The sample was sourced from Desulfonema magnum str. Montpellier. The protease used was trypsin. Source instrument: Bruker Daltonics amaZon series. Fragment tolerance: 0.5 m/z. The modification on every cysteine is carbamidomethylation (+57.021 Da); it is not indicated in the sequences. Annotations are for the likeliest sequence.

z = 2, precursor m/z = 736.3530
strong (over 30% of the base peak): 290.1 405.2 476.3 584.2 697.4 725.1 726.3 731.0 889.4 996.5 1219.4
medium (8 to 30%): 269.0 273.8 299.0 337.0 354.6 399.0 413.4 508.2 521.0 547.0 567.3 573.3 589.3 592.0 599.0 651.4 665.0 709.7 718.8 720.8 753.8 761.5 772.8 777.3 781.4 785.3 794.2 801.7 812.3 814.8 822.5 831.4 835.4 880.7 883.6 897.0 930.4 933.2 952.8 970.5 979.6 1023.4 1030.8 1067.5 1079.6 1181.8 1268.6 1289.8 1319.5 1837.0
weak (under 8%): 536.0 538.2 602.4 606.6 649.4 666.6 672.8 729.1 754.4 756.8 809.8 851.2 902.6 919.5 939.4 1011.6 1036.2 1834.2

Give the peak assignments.
290.1 y(2), 405.2 y(3), 476.3 y(4), 567.3 b(4)-NH3, 584.2 b(4), 589.3 y(5), 697.4 b(5), 812.3 b(6), 996.5 b(8), 1067.5 b(9)

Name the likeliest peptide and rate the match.
  YEQYLDALADDR - 99%